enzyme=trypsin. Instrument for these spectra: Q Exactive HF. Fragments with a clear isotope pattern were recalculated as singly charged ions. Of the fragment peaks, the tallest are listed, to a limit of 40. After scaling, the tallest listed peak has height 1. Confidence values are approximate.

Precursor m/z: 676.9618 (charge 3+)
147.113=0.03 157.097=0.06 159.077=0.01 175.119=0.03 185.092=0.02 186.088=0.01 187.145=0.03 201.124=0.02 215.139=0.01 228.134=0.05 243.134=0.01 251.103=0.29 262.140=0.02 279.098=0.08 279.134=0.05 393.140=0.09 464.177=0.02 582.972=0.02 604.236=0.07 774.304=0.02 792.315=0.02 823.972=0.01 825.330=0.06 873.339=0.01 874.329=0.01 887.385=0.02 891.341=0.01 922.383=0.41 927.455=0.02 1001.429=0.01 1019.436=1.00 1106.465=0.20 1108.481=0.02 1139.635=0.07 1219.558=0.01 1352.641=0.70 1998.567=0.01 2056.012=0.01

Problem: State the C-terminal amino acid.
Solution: Lysine (K).

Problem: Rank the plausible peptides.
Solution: DYNASASTISPPSSMEEDK
Conf.: high, 99%

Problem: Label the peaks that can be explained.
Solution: {"147.113": "y1", "262.140": "y2", "825.330": "y7", "922.383": "y8", "1019.436": "y9", "1106.465": "y10", "1219.558": "y11", "279.098": "b2", "393.140": "b3", "464.177": "b4", "1001.429": "y9-H2O", "604.236": "b6-H2O", "792.315": "b8-H2O", "251.103": "a2", "157.097": "int(SP-CO)", "159.077": "int(AS)", "185.092": "int(SP)", "186.088": "int(NA)", "187.145": "int(TI-CO)", "201.124": "int(IS)", "215.139": "int(TI)"}

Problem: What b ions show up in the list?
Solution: b2, b3 and b4.

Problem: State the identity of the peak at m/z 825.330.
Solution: m/z 825.330 is due to y7, that is, the last 7 residues (SSMEEDK), charge 1+.

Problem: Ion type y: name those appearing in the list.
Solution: y1, y2, y7, y8, y9, y10 and y11.